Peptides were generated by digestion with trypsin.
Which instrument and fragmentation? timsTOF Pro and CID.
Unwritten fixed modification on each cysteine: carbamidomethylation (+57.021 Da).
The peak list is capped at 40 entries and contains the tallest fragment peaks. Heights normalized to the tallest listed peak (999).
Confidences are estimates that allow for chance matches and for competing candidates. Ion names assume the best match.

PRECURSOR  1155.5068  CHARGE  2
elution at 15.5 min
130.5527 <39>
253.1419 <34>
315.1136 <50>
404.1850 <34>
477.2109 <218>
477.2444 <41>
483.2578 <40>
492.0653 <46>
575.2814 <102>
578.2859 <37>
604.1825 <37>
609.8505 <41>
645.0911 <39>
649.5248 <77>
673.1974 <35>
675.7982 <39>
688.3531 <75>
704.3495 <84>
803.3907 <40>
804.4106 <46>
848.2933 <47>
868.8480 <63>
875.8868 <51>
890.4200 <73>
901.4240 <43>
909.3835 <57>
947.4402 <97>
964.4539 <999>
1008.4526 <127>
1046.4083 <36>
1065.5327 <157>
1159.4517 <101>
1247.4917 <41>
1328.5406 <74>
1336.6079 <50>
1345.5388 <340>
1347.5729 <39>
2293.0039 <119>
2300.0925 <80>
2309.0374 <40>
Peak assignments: none made
Possible sequences: no reliable match
Neutral mass: 2308.999 Da